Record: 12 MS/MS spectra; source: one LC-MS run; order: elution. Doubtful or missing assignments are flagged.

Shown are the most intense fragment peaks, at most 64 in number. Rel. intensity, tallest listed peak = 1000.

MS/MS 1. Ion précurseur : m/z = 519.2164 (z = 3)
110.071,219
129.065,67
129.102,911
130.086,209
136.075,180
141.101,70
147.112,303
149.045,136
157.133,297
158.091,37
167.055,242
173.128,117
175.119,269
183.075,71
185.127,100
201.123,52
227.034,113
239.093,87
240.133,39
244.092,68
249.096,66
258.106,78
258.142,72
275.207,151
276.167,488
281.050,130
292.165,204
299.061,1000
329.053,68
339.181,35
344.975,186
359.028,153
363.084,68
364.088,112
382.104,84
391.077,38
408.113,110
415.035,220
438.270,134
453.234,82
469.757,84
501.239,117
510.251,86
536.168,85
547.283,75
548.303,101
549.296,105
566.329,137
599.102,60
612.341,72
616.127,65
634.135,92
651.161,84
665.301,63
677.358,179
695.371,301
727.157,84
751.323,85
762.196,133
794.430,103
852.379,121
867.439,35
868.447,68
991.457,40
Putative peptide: AQHEDQVEQYKK with an iron(III) ion in place of three protons (+52.911 Da); the site is not settled
Conf.: 0.90
Organism: Mus musculus; Observed mass: 1554.627 Da
Fragment matches:
- 110.071: imm. H
- 129.102: y1-H2O
- 130.086: y1-NH3
- 136.075: imm. Y
- 147.112: y1
- 183.075: b2-NH3
- 275.207: y2
- 339.181: y5-H2O 2+
- 438.270: y3
- 453.234: y7-NH3 2+
- 549.296: y4-NH3
- 566.329: y4
- 616.127: b5-H2O
- 634.135: b5
- 677.358: y5-H2O
- 695.371: y5
- 762.196: b6

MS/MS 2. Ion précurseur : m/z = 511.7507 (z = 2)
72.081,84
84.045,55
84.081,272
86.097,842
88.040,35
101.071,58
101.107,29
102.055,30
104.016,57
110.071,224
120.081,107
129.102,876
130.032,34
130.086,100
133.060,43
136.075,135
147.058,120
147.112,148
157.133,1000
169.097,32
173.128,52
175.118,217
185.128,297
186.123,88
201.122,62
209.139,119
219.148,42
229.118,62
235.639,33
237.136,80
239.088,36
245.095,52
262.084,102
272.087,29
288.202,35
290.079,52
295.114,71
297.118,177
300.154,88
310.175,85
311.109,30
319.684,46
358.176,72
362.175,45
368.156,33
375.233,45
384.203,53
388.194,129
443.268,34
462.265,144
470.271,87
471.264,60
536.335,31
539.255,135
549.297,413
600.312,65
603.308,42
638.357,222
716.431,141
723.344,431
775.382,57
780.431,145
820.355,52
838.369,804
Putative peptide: ALDC[Propionamide]SSSIR
Conf.: 0.90
Matched intensity: 51%; Backbone bonds with an ion: 7 of 8; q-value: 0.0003; Organism: Mus musculus; Observed mass: 1021.487 Da
Fragment matches:
- 86.097: imm. L/I
- 88.040: imm. D
- 157.133: a2
- 173.128: internal SI-CO
- 175.118: y1
- 185.128: b2
- 201.122: internal SI
- 229.118: internal LD
- 262.084: internal C[Propionamide]S
- 288.202: y2
- 290.079: internal DC[Propionamide]
- 300.154: b3
- 362.175: y6 2+
- 375.233: y3
- 462.265: y4
- 549.297: y5
- 723.344: y6
- 820.355: y7-H2O
- 838.369: y7

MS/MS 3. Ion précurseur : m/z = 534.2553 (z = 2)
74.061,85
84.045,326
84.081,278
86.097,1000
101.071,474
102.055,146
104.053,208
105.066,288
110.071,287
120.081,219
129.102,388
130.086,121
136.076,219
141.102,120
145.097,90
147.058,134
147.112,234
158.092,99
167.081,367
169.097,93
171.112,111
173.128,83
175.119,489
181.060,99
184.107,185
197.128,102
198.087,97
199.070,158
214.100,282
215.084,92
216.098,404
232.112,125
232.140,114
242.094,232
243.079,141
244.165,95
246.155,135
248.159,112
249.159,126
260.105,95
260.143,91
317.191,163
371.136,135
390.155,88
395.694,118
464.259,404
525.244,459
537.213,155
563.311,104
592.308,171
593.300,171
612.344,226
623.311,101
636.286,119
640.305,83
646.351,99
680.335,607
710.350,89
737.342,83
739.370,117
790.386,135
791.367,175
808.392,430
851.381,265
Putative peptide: QMQSEFAAR
Conf.: 0.90
Matched intensity: 42%; Backbone bonds with an ion: 7 of 8; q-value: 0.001; Organism: Mus musculus; Observed mass: 1066.496 Da
Fragment matches:
- 84.045: imm. E-H2O
- 101.071: a1
- 102.055: imm. E
- 104.053: imm. M
- 120.081: imm. F
- 158.092: y1-NH3
- 175.119: y1
- 232.112: a2
- 242.094: b2-H2O
- 243.079: b2-NH3
- 246.155: y2
- 260.105: b2
- 317.191: y3
- 371.136: b3-NH3
- 395.694: y7-H2O 2+
- 464.259: y4
- 525.244: p-H2O 2+
- 593.300: y5
- 680.335: y6
- 790.386: y7-H2O
- 791.367: y7-NH3
- 808.392: y7

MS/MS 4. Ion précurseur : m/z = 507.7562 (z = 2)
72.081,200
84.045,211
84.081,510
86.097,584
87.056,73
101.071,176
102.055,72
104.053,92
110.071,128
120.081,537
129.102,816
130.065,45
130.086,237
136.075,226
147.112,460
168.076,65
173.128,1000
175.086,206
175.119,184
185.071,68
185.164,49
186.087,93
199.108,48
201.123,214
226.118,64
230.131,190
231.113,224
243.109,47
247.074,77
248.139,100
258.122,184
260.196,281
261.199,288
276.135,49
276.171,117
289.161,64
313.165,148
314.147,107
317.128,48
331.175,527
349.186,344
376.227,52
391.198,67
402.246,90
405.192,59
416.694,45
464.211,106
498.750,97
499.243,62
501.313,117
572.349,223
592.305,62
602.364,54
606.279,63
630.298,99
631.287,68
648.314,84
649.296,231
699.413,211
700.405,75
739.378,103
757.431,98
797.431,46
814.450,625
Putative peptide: QFFKDW[Oxidation]K
Conf.: 0.90
Matched intensity: 42%; Backbone bonds with an ion: 5 of 6; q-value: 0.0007; Organism: Mus musculus; Observed mass: 1013.498 Da
Fragment matches:
- 84.045: imm. Q-NH3
- 84.081: imm. K-NH3
- 101.071: a1
- 120.081: imm. F
- 129.102: y1-H2O
- 130.086: y1-NH3
- 147.112: y1
- 248.139: a2
- 258.122: b2-H2O
- 276.135: b2
- 331.175: y2-H2O
- 349.186: y2
- 391.198: internal FKD
- 405.192: b3-H2O
- 464.211: y3
- 498.750: p-H2O 2+
- 499.243: p-NH3 2+
- 592.305: y4
- 648.314: b5-H2O
- 649.296: b5-NH3
- 739.378: y5

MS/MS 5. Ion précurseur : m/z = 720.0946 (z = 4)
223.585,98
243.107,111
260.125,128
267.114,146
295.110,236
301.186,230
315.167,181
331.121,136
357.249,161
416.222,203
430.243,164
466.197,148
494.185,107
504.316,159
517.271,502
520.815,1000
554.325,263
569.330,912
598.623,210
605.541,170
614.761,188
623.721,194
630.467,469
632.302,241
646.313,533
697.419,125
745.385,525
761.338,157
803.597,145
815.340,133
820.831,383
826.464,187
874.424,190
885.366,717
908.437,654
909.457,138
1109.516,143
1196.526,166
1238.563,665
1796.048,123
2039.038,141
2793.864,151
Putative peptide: AQEHTDTGDRSESPEEPALEKPPLDK as its M+1 isotope
Conf.: 0.90
Matched intensity: 29%; Backbone bonds with an ion: 7 of 25; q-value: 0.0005; Organism: Mus musculus; Observed mass: 2876.349 Da (M+1 peak)
Fragment matches:
- 466.197: b4
- 517.271: y14 3+
- 554.325: y10 2+
- 569.330: y5
- 697.419: y6
- 820.831: b15 2+
- 826.464: y7
- 874.424: y16-H2O 2+
- 885.366: b16 2+

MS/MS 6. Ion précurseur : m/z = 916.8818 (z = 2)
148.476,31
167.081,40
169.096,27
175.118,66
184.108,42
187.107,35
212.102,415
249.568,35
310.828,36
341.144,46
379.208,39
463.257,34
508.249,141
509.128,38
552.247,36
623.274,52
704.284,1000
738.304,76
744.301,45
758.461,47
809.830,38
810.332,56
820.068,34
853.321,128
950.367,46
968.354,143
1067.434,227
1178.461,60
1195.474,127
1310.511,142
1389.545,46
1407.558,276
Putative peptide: DVPNPN[Deamidated]QVDDDDEGFR
Conf.: 0.98
Matched intensity: 88%; Backbone bonds with an ion: 12 of 15; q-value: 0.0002; Organism: Mus musculus; Observed mass: 1831.749 Da
Fragment matches:
- 175.118: y1
- 184.108: internal PN-CO
- 187.107: a2
- 212.102: internal PN
- 341.144: internal PN[Deamidated]Q
- 379.208: y3
- 508.249: y4
- 623.274: y5
- 704.284: y12 2+
- 738.304: y6
- 809.830: y14 2+
- 810.332: y14 2+ M+1
- 853.321: y7
- 968.354: y8
- 1067.434: y9
- 1178.461: y10-NH3
- 1195.474: y10
- 1310.511: y11
- 1389.545: y12-H2O
- 1407.558: y12

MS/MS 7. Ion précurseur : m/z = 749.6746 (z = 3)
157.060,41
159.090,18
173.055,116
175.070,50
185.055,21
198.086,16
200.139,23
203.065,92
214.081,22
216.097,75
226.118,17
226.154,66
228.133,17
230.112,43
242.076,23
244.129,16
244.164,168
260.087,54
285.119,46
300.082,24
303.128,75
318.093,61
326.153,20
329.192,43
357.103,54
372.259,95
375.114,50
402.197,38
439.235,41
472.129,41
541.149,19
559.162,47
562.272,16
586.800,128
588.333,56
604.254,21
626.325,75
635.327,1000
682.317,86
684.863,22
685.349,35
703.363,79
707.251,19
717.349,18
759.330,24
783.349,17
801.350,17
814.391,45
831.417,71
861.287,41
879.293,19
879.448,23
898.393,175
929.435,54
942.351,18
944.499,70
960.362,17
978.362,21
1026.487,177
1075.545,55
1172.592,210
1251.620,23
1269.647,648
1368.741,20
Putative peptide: GDSDN[Deamidated]SSSQVPPMLQDTDKPK
Conf.: 0.90
Close rivals: GDSDNSSSQ[Deamidated]VPPMLQDTDKPK, probability 0.05
Matched intensity: 84%; Backbone bonds with an ion: 14 of 20; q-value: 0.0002; Organism: Mus musculus; Observed mass: 2246.002 Da
Fragment matches for the leading candidate:
- 157.060: internal SS-H2O
- 173.055: b2
- 175.070: internal SS
- 185.055: internal DS-H2O
- 198.086: internal SQ-H2O
- 200.139: internal QV-CO
- 203.065: internal DS
- 216.097: internal SQ
- 226.154: y2-H2O
- 228.133: internal QV
- 242.076: b3-H2O
- 244.129: internal DK
- 244.164: y2
- 260.087: b3
- 285.119: internal SSQ-H2O
- 300.082: internal DSD-H2O
- 303.128: internal SSQ
- 318.093: internal DSD
- 326.153: internal PPM
- 357.103: b4-H2O
- 372.259: y3
- 375.114: b4
- 402.197: internal SSQV
- 439.235: internal PPML
- 472.129: b5-H2O
- 559.162: b6-H2O
- 586.800: y10 2+
- 588.333: y5
- 626.325: y11-H2O 2+
- 635.327: y11 2+
- 682.317: internal PPMLQD
- 684.863: y12 2+
- 685.349: y6-H2O
- 703.363: y6
- 814.391: y7-NH3
- 831.417: y7
- 861.287: b9-H2O
- 879.293: b9
- 879.448: y16 2+
- 944.499: y8
- 960.362: b10-H2O
- 978.362: b10
- 1075.545: y9
- 1172.592: y10
- 1269.647: y11

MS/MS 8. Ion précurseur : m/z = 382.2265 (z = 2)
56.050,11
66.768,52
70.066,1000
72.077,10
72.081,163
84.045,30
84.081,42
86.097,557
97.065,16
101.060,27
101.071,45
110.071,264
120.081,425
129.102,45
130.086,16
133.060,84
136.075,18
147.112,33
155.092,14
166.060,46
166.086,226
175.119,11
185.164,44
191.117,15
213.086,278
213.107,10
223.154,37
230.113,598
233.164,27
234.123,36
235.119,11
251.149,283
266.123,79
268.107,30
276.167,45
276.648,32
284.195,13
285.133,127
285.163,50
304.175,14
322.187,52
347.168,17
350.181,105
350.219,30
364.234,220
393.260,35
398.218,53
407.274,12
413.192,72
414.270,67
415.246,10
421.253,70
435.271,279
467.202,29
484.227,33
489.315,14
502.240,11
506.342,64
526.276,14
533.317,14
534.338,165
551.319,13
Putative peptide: LHLAVPN
Conf.: 0.90
Matched intensity: 66%; Backbone bonds with an ion: 5 of 6; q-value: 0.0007; Organism: Mus musculus; Observed mass: 762.438 Da; Cleavage: one end was not made by the enzyme
Fragment matches:
- 70.066: imm. P
- 72.081: imm. V
- 86.097: imm. L/I
- 110.071: imm. H
- 133.060: y1
- 213.086: y2-NH3
- 223.154: a2
- 230.113: y2
- 251.149: b2
- 284.195: internal LAV
- 322.187: internal HLA
- 364.234: b3
- 407.274: a4
- 421.253: internal HLAV
- 435.271: b4
- 506.342: a5
- 534.338: b5

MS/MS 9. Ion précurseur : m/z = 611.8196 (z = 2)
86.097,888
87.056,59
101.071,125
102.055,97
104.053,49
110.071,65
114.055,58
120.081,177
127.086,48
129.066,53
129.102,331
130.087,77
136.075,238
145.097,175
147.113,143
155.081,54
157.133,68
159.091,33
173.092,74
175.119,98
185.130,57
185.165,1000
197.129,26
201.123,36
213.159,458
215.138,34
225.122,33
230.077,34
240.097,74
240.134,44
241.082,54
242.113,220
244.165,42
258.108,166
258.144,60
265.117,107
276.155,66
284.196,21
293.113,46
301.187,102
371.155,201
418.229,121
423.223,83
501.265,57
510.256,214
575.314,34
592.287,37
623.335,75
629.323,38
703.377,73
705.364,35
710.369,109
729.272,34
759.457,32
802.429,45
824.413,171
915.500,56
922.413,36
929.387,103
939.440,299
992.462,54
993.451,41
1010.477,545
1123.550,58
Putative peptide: VLAN[Deamidated]NSLSFEK
Conf.: 0.98
Matched intensity: 62%; Backbone bonds with an ion: 9 of 10; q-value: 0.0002; Organism: Mus musculus; Observed mass: 1221.625 Da
Fragment matches:
- 86.097: imm. L/I
- 87.056: imm. N
- 102.055: imm. E
- 120.081: imm. F
- 129.102: y1-H2O
- 130.087: y1-NH3
- 147.113: y1
- 185.165: a2
- 201.123: internal SL
- 213.159: b2
- 230.077: internal N[Deamidated]N
- 258.144: y2-H2O
- 276.155: y2
- 284.196: b3
- 423.223: y3
- 510.256: y4
- 623.335: y5
- 710.369: y6
- 824.413: y7
- 922.413: y8-NH3
- 939.440: y8
- 992.462: y9-H2O
- 993.451: y9-NH3
- 1010.477: y9

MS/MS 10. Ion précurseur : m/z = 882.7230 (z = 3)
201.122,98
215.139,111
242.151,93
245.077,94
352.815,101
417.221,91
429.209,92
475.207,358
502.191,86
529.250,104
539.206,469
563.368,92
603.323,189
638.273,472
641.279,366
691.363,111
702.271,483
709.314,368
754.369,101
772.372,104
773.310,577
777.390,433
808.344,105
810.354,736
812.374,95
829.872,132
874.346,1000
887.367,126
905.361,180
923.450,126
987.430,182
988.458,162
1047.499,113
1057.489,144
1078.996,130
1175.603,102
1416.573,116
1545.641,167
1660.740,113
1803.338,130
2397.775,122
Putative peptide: EDEDPYRPPTSEELLTAYGC[Carbamidomethyl]M[Oxidation]R as its M+1 isotope
Conf.: 0.90
Matched intensity: 65%; Backbone bonds with an ion: 10 of 21; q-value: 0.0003; Organism: Mus musculus; Observed mass: 2645.147 Da (M+1 peak)
Fragment matches:
- 215.139: internal LT
- 245.077: b2
- 417.221: internal PYR
- 475.207: y4-CH4SO
- 539.206: y4
- 638.273: y5-CH4SO
- 641.279: internal PPTSEE
- 702.271: y5
- 773.310: y6
- 810.354: y7-CH4SO
- 829.872: b14 2+
- 874.346: y7
- 887.367: b7-H2O
- 905.361: b7
- 987.430: y8
- 1078.996: y18 2+
- 1416.573: b12
- 1545.641: b13

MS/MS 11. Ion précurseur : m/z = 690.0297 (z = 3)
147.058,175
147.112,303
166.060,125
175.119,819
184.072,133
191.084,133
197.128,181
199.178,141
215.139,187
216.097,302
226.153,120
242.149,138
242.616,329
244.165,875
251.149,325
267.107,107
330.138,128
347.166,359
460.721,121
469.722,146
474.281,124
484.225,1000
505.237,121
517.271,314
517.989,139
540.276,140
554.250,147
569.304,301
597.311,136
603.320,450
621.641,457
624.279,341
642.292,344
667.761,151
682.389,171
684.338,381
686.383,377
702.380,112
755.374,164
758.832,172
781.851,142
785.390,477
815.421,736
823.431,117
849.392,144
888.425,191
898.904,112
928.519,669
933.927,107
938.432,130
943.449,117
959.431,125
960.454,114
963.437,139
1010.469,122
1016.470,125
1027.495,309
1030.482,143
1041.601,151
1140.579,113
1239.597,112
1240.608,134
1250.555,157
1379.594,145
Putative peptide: E[Methyl]PVC[Carbamidomethyl]AALNSAILESQNLPK
Conf.: 0.35
Observed mass: 2067.067 Da
Fragment matches:
- 147.112: y1
- 226.153: y2-H2O
- 244.165: y2
- 624.279: b6-H2O
- 642.292: b6
- 686.383: y6
- 755.374: b7
- 815.421: y7
- 928.519: y8
- 938.432: b9-H2O
- 1010.469: b10-NH3
- 1027.495: b10
- 1041.601: y9
- 1140.579: b11

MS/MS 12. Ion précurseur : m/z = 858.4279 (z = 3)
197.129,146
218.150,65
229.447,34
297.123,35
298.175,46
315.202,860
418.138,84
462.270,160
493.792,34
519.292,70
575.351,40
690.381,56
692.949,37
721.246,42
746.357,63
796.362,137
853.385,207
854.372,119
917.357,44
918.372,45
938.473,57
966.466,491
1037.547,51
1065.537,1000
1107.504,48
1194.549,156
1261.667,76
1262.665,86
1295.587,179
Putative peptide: no peptide assigned
Observed mass: 2572.262 Da

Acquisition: In terms of species, the sample is from Mus musculus. Sample details: strain: Pkd1 flox/flox; Pax8rtTA; TetOCre; material: primary kidney cell culture; extract: anti-Anks3 immunoprecipitate, 75 kDa gel band. Proteolysis was carried out with trypsin. Which instrument? Q Exactive Plus.